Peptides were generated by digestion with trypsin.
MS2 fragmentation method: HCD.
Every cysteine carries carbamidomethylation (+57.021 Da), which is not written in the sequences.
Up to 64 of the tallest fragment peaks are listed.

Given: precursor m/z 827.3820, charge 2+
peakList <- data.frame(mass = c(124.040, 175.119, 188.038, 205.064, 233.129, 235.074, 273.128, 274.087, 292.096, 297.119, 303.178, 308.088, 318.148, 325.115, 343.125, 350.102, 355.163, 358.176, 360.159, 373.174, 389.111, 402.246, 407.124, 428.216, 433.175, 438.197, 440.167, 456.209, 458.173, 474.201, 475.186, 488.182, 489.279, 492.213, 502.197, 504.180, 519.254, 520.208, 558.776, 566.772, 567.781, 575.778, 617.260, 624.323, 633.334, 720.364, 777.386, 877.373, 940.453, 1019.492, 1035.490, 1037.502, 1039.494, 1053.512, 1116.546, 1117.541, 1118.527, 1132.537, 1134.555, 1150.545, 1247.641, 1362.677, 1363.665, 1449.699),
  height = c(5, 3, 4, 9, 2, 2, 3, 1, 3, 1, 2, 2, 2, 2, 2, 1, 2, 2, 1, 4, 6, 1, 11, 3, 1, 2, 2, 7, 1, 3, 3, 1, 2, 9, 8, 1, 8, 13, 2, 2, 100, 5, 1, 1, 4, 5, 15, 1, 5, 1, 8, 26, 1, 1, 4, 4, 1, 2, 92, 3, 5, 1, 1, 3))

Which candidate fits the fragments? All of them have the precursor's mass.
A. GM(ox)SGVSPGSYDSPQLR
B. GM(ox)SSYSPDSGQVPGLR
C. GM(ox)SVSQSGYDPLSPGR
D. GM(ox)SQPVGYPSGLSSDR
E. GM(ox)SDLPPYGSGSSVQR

E, which is GM(ox)SDLPPYGSGSSVQR. Matched b and y ions per candidate: 5 for A, 5 for B, 5 for C, 5 for D and 22 for E.

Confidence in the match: 99%
Explained peaks:
175.119: y1
205.064: b2
235.074: internal M(ox)S
274.087: b3-H2O
292.096: b3
303.178: y2
318.148: internal PYG
343.125: b4-CH4SO
350.102: internal M(ox)SD
358.176: internal PPY
389.111: b4-H2O
402.246: y3
407.124: b4
456.209: b5-CH4SO
489.279: y4
492.213: a5
502.197: b5-H2O
519.254: y10^2
520.208: b5
558.776: y11-H2O^2
567.781: y11^2
617.260: b6
624.323: y12^2
633.334: y6
720.364: y7
777.386: y8
877.373: b8
940.453: y9
1019.492: y10-H2O
1037.502: y10
1116.546: y11-H2O
1117.541: y11-H2O+i
1134.555: y11
1247.641: y12
1362.677: y13
1449.699: y14